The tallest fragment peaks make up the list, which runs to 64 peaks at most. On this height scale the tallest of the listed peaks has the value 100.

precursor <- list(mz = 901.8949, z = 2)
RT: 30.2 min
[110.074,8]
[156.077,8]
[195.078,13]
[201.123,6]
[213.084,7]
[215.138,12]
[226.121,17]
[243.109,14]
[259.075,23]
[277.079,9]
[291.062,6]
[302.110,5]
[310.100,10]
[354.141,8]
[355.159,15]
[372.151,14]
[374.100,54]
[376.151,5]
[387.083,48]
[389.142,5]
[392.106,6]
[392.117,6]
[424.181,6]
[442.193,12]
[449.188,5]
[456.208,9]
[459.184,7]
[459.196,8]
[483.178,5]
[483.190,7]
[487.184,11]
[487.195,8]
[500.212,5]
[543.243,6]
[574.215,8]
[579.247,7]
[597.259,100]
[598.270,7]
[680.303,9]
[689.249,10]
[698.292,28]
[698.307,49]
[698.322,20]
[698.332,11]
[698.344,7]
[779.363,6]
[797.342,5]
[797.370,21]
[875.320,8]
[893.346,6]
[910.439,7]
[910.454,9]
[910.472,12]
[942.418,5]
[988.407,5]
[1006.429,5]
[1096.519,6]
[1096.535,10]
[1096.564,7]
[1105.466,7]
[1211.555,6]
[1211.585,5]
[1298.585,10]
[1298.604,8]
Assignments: 156.08 = y_1 +H, 243.11 = y_2 +S, 372.15 = y_3 +E, 500.21 = y_4 +Q, 597.26 = y_5 +P, 698.31 = y_6 +T, 797.37 = y_7 +V, 910.45 = y_8 +L, 1096.54 = y_9 +W, 1211.56 = y_10 +D, 1298.60 = y_11 +S, 392.12 = b_3 +EM[Oxidation]D, 893.35 = b_7, 1006.43 = b_8 +L, 1105.47 = b_9 +V, 354.14 = y_3-H2O, 483.18 = y_4-NH3, 579.25 = y_5-H2O, 680.30 = y_6-H2O, 779.36 = y_7-H2O, 259.08 = b_2-H2O, 374.10 = b_3-H2O, 487.18 = b_4-H2O, 574.22 = b_5-H2O, 689.25 = b_6-H2O, 875.32 = b_7-H2O, 942.42 = b_8-CH4SO, 988.41 = b_8-H2O, 201.12 = int LS, 355.16 = int PQE, 376.15 = int M[Oxidation]DL, 389.14 = int SDW, 442.19 = int PQES, 456.21 = int TPQE, 110.07 = imm(H)
Putative peptide: EM[Oxidation]DLSDWLVTPQESH
Conf.: 0.99
Runners-up: none in contention
Modified residues: oxidation on M2
Molecular formula: C77H115N19O29S
Precursor mass error: -4.2 ppm
Intensity explained: 61%
Bond coverage: 12 of 14
Species: Homo sapiens
Neutral mass: 1801.775 Da
Residues whose order the peaks leave open: E1-D3

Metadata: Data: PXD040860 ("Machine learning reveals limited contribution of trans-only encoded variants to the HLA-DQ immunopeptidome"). The biological material was derived from Homo sapiens. Recorded for this sample: run type: fraction series; strain: IHW09084; material: HLA-homozygous B lymphoblastoid cells; medium: RPMI with 15% fetal bovine serum and sodium pyruvate; extract: HLA-DQ-bound peptides (SPVL3 antibody affinity eluate); fraction: RP-HPLC fraction 24. Peptides analyzed as is, no protease digest. Instrument used: TripleTOF 5600.